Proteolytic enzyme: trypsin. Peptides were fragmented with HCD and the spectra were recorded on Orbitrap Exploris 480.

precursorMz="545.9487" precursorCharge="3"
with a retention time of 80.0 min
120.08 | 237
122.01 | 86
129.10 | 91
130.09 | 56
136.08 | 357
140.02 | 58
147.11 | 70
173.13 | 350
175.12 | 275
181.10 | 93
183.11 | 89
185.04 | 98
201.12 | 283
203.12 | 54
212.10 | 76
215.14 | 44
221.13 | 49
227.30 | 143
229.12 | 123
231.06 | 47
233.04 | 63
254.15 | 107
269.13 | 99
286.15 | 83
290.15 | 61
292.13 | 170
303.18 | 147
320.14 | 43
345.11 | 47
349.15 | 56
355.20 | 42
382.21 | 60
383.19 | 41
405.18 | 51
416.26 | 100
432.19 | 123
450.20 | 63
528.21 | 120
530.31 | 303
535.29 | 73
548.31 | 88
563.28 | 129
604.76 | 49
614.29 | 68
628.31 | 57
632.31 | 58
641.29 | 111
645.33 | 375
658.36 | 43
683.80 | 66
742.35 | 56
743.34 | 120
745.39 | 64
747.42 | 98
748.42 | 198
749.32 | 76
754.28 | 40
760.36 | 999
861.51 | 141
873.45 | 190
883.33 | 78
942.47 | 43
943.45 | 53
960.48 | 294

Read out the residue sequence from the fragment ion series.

Converting the precursor at m/z 545.9487 (3+) to neutral mass gives 1634.824 Da.

y ladder, read from the C-terminal end, beginning with water plus a proton (19.018):
y1 175.12: +156.10 = R
y2 303.18: +128.06 = Q
y3 416.26: +113.08 = L/I
y4 530.31: +114.05 = N
y5 645.33: +115.02 = D
y6 760.36: +115.03 = D
y7 873.45: +113.09 = L/I
y8 960.48: +87.03 = S
Last y ion to whole peptide (MH+): 675.35 = a gap, not read here

With a proton (1.007) as the starting point, the b ladder from the N-terminus reads:
b2 292.13: +291.12 = a gap that fits Q + Y (order open)
b3 349.15: +57.02 = G
b4 450.20: +101.05 = T
b5 563.28: +113.08 = L/I

Between the cleavages of b 563.28 and y 960.48, by the precursor mass: 113.08 = L/I

The steps fix [291.12 Da]GTLLSLDDNLQR, where a mass stands for residues that they leave open. Mass does not tell L from I, so L stands for either.

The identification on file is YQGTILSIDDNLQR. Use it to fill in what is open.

Gap 291.12 -> YQ (291.122)
Total: 1634.826 Da calculated, 1634.824 Da from the precursor.

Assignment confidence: high, 99%
Assignments:
Y immonium 136.08
int. LS-CO 173.13
y1 175.12
int. LS-H2O 183.11
int. LS 201.12
int. TI 215.14
int. ID 229.12
int. DD 231.06
y2-NH3 286.15
b2 292.13
y2 303.18
int. DDN 345.11
b3 349.15
y3 416.26
b4-H2O 432.19
b4 450.20
y4 530.31
a5 535.29
b5 563.28
y5-NH3 628.31
y5 645.33
b6-H2O 658.36
y6-H2O 742.35
y6-NH3 743.34
b7-H2O 745.39
y6 760.36
y7 873.45
y8-H2O 942.47
y8-NH3 943.45
y8 960.48